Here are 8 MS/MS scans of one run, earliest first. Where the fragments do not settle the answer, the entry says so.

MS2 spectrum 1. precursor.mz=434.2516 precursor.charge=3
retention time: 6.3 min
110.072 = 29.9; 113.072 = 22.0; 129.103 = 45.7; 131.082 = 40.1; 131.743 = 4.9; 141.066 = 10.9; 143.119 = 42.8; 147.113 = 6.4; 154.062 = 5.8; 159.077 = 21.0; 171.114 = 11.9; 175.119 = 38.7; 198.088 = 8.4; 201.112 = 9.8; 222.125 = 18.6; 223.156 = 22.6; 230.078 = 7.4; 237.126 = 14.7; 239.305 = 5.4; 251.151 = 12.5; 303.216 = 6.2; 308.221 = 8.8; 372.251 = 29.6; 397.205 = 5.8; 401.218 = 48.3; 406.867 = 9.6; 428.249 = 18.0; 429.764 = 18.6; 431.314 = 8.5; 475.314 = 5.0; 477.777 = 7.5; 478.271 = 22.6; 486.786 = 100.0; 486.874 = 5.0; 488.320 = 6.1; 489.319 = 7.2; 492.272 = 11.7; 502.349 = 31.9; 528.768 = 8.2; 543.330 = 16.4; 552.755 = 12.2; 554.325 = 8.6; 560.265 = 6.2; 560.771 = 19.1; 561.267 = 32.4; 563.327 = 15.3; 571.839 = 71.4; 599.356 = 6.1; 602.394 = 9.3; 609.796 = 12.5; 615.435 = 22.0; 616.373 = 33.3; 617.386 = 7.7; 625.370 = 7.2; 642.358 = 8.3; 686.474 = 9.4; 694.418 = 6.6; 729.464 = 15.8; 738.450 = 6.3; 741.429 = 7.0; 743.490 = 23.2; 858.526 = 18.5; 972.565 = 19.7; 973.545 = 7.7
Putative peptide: GTGINDGALAKKR - firm, 99%
Modified residues: none | Formula: C54H97N19O18 | Error: +5.4 ppm | Matched intensity: 55% | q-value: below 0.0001 | Neutral mass: 1299.733 Da
Peaks accounted for: a2 at 131.082, b2-H2O at 141.066, internal GI-CO at 143.119, b2 at 159.077, internal GI at 171.114, y1 at 175.119, b3-H2O at 198.088, internal ND at 230.078, y2 at 303.216, y5 2+ at 308.221, y7 2+ at 372.251, precursor-H2O 3+ at 428.249, y8 2+ at 429.764, y3 at 431.314, y9-H2O 2+ at 477.777, y9-NH3 2+ at 478.271, y9 2+ at 486.786, y4 at 502.349, y10 2+ at 543.330, y11-NH3 2+ at 563.327, y11 2+ at 571.839, y5 at 615.435, y6 at 686.474, y7 at 743.490, y8 at 858.526, y9 at 972.565

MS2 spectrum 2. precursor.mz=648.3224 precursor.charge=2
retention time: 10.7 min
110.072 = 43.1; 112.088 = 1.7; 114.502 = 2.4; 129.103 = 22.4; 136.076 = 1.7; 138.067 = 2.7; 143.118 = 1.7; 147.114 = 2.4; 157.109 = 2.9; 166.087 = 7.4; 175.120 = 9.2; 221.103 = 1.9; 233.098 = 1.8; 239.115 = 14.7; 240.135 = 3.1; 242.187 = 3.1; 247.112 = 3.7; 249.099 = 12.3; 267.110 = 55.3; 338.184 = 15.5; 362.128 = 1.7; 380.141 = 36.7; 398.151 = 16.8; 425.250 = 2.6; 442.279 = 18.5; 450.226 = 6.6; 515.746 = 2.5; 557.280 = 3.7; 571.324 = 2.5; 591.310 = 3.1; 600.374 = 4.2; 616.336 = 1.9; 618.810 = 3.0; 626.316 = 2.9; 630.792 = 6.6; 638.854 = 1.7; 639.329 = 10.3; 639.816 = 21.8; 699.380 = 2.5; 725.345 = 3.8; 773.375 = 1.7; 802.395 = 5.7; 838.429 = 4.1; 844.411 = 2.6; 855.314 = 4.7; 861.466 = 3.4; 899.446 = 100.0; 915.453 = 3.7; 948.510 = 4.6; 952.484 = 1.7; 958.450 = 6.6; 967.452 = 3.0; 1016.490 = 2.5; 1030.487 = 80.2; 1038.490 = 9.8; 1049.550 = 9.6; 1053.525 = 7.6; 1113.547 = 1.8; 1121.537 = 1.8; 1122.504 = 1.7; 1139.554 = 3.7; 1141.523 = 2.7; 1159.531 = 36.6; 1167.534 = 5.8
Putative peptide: KEAENSLADYR - good, 90%
Modified residues: none | Formula: C54H86N16O21 | Error: +11.5 ppm | Matched intensity: 9% | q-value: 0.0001 | Neutral mass: 1294.630 Da
Peaks accounted for: Imm-R-NH3 at 112.088, Imm-Y at 136.076, y1-H2O at 157.109, y1 at 175.120, b2-H2O at 240.135, y2 at 338.184, b9 at 958.450, y8 at 967.452, y9 at 1038.490, y10 at 1167.534
Probable second peptide in the scan: LKTNLSGEAAYK, charge 2, m/z 647.86; its peaks: y1 at 147.114, b2 at 242.187, y7 at 725.345, y8 at 838.429, y9 at 952.484, y10 at 1053.525

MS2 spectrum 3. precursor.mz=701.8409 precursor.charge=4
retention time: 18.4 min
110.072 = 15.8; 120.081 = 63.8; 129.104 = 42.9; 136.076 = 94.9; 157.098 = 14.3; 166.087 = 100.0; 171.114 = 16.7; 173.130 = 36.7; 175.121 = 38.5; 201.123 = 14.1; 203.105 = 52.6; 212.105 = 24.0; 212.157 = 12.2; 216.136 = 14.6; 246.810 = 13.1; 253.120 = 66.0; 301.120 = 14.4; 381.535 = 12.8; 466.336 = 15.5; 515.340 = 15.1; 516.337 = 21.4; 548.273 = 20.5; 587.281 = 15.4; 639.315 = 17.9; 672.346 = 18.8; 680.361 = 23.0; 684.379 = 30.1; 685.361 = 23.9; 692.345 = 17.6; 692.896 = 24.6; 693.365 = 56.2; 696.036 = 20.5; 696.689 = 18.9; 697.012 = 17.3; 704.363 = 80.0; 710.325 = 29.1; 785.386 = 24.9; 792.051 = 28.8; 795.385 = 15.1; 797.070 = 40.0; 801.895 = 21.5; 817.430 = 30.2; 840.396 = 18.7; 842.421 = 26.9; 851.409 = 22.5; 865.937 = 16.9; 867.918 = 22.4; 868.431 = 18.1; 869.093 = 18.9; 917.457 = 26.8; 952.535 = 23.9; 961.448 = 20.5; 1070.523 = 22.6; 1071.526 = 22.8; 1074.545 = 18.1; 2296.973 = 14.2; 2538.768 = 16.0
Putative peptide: M[Oxidation]TAAGLRESHPHDVTITKESPNYSF - good, 90%
Modified residues: oxidation on M1 | Formula: C121H186N34O41S | Error: +3.9 ppm | Matched intensity: 33% | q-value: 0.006 | Neutral mass: 2803.334 Da
Peaks accounted for: Imm-H at 110.072, Imm-F at 120.081, Imm-Y at 136.076, y1 at 166.087, y2 at 253.120, b13 2+ at 710.325, b22 3+ at 797.070, b23 3+ at 851.409, y15 2+ at 867.918, b17 2+ at 917.457, b10 at 1070.523, b10 isotope at 1071.526

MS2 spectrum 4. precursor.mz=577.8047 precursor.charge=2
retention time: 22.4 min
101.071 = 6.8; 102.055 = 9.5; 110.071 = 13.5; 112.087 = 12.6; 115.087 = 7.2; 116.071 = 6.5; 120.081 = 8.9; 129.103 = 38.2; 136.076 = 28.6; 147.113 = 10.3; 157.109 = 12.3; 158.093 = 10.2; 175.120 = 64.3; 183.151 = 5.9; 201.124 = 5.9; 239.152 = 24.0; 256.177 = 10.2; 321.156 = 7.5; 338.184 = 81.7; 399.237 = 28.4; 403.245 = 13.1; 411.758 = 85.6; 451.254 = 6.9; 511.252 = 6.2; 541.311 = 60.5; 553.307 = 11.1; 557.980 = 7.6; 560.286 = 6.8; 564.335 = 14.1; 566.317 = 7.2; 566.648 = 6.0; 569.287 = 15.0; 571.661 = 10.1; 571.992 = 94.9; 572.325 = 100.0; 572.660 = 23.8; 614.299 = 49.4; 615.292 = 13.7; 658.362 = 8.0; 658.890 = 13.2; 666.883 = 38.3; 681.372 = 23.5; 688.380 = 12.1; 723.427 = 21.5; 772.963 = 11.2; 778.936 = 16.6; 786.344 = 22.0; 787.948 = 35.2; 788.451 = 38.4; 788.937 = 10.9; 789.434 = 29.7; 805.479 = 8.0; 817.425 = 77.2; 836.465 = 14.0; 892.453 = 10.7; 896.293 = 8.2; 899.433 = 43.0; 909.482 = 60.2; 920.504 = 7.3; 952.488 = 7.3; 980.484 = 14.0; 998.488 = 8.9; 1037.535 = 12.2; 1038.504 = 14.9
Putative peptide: VRLGDFEYR - firm, 99%
Modified residues: none | Formula: C52H79N15O15 | Error: +5.9 ppm | Matched intensity: 41% | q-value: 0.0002 | Neutral mass: 1153.595 Da
Peaks accounted for: Imm-E at 102.055, Imm-R-NH3 at 112.087, Imm-F at 120.081, Imm-Y at 136.076, y1-H2O at 157.109, y1-NH3 at 158.093, y1 at 175.120, b2-NH3 at 239.152, b2 at 256.177, y2-NH3 at 321.156, y2 at 338.184, b5 at 541.311, precursor-NH3 2+ at 569.287, y4 at 614.299, b6 at 688.380, y6 at 786.344, a7 at 789.434, b7 at 817.425, y7 at 899.433, a8 at 952.488, b8 at 980.484, y8-NH3 at 1038.504
Probable second peptide in the scan: RIEPGQLDQLLHRR, charge 3, m/z 577.67; its peaks: b3 at 399.237, b6 at 681.372, b8 at 909.482, b9 at 1037.535

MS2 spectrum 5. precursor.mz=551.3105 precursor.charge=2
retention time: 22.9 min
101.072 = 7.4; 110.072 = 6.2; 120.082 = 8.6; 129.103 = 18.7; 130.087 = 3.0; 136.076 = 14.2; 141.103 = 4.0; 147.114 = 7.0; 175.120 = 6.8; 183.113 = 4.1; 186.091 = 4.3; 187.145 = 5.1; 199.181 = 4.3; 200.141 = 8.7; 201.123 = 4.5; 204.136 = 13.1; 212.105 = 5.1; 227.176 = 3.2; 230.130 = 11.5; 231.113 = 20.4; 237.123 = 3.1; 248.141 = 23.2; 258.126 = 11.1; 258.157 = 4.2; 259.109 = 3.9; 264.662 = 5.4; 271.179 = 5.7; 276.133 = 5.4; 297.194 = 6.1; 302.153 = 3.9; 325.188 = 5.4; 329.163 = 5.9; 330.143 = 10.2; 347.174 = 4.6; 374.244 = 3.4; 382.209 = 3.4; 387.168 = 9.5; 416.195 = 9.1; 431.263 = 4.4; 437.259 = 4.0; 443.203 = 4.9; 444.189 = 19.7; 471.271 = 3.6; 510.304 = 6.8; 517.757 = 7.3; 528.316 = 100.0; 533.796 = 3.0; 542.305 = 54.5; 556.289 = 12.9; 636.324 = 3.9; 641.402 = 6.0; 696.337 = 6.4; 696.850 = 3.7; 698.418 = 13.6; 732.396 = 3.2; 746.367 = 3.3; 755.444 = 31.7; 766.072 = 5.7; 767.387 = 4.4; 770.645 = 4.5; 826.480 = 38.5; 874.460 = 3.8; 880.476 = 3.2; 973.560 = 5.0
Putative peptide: QFAGGLPGGLGK - firm, 99%
Modified residues: none | Formula: C50H80N14O14 | Error: +7.8 ppm | Matched intensity: 71% | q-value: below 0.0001 | Neutral mass: 1100.606 Da
Peaks accounted for: a1 at 101.072, Imm-F at 120.082, y1-H2O at 129.103, y1-NH3 at 130.087, y1 at 147.114, y2 at 204.136, internal PGG at 212.105, a2 at 248.141, b2-H2O at 258.126, b2-NH3 at 259.109, y6 2+ at 264.662, b2 at 276.133, internal GGLP at 325.188, b3-H2O at 329.163, b3-NH3 at 330.143, b3 at 347.174, y4 at 374.244, internal PGGLG at 382.209, b4-NH3 at 387.168, y5 at 431.263, b5-H2O at 443.203, b5-NH3 at 444.189, y6 at 528.316, precursor-H2O 2+ at 542.305, b6-H2O at 556.289, y7 at 641.402, y8 at 698.418, y9 at 755.444, b9-H2O at 767.387, y10 at 826.480, b10-H2O at 880.476, y11 at 973.560

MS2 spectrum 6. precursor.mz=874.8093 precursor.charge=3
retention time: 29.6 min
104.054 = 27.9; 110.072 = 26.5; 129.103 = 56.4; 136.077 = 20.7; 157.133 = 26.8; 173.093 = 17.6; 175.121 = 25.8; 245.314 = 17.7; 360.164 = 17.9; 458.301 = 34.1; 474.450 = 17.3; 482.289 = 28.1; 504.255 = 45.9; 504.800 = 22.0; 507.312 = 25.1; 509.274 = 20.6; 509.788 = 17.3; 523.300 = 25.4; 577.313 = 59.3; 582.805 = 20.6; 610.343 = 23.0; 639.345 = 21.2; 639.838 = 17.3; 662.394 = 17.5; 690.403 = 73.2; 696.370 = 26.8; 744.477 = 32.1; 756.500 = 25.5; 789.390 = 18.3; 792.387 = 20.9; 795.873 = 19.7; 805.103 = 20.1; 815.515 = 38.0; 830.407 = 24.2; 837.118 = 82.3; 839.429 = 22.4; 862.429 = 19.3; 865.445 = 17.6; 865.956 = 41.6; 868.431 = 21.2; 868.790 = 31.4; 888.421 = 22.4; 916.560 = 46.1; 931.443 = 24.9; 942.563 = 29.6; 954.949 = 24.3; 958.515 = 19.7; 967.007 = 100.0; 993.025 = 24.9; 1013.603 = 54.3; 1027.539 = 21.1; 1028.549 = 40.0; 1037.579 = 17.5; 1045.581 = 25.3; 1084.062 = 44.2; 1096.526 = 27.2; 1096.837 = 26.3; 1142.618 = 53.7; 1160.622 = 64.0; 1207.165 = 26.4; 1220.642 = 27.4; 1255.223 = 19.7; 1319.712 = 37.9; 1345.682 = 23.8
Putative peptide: IPGATHIPFTLENADETAQTIVRK - good, 90%
Modified residues: none | Formula: C116H188N32O37 | Error: +9.4 ppm | Matched intensity: 39% | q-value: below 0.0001 | Neutral mass: 2621.406 Da
Peaks accounted for: Imm-H at 110.072, y1-H2O at 129.103, b10-H2O 2+ at 509.274, y9 2+ at 523.300, b6 at 577.313, b12 2+ at 639.345, b7 at 690.403, b13 2+ at 696.370, y6 at 744.477, b15 2+ at 789.390, y7 at 815.515, precursor-H2O 3+ at 868.790, y8 at 916.560, b18-NH3 2+ at 931.443, y17 2+ at 967.007, y9 at 1045.581, y20 2+ at 1142.618, y10 at 1160.622, y12 at 1345.682
Probable second peptide in the scan: AIGVEVAHGGSILDYEAADGKLPLTK, charge 3, m/z 875.47; its peaks: y4 at 458.301, y7 at 756.500, y9 at 942.563, y10 at 1013.603

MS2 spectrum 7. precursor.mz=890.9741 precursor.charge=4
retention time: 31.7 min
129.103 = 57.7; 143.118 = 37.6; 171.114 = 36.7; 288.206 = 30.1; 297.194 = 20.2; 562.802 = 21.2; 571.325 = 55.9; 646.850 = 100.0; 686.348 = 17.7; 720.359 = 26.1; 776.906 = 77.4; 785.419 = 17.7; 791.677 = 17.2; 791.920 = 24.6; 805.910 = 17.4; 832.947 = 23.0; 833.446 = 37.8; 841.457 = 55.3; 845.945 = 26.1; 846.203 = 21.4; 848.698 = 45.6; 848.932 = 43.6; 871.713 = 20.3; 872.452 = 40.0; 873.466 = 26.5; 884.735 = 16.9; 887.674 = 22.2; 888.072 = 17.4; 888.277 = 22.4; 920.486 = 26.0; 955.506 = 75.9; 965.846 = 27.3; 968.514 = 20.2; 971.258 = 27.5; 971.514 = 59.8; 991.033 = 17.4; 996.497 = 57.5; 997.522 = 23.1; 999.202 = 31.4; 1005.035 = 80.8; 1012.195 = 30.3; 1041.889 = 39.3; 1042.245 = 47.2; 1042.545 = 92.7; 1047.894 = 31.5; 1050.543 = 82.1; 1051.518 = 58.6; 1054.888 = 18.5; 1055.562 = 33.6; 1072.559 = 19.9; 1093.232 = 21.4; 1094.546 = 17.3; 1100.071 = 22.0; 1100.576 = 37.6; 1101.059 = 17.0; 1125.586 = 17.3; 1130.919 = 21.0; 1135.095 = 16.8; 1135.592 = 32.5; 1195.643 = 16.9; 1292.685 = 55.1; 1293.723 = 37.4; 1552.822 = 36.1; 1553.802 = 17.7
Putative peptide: AVLDKMEAQLRPVETPMVPYPAKYITQASGEK - good, 90%
Modified residues: none | Formula: C159H258N40O48S2 | Error: +7.1 ppm | Matched intensity: 46% | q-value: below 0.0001 | Neutral mass: 3559.867 Da
Peaks accounted for: y1-H2O at 129.103, a2 at 143.118, b2 at 171.114, internal PAK at 297.194, y10 2+ at 562.802, y12 2+ at 646.850, y7 at 720.359, y14 2+ at 776.906, b15-NH3 2+ at 832.947, y8 at 833.446, b15 2+ at 841.457, b17 2+ at 955.506, y26 3+ at 968.514, y18 2+ at 991.033, y9 at 996.497, b18 2+ at 1005.035, y27 3+ at 1012.195, b28 3+ at 1047.894, y28 3+ at 1054.888, y29 3+ at 1093.232, y30 3+ at 1130.919, b20 2+ at 1135.095, b20 2+ isotope at 1135.592, y11 at 1195.643, y12 at 1292.685, y14 at 1552.822

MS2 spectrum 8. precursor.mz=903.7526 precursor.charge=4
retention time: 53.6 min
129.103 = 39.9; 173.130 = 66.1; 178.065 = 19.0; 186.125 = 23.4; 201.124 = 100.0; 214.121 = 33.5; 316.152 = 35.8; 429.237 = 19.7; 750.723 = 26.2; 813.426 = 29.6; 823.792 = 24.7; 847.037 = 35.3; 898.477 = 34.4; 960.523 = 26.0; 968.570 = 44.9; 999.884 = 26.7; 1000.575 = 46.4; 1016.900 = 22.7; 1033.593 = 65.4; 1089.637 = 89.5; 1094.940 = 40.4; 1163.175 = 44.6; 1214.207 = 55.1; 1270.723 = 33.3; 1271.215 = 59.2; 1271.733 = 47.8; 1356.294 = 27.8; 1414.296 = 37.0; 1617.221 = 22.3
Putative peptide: SIVESVTADGLNTFLEENPAVAKKVLEKALQAAR - tentative, 60%; else other - tentative, 40%
Neutral mass: 3610.981 Da
Peaks accounted for: a2 at 173.130, b2 at 201.124, internal VES at 316.152, b4 at 429.237, y16 2+ at 847.037, y18 2+ at 968.570, y28 3+ at 999.884, y20 2+ at 1089.637, y21 2+ at 1163.175, y23 2+ at 1270.723, y23 2+ isotope at 1271.215

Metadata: The origin of the sample is Acididesulfobacillus acetoxydans. Sample details: strain: DSM 29876; material: cells; medium: anoxic basal medium with glycerol and yeast extract; time: mid-exponential phase; treatment: sulfate as electron acceptor (20 mM sulfate). Peptides were produced with trypsin as the protease. For these measurements the instrument was Orbitrap Exploris 480 and fragmentation was done by HCD.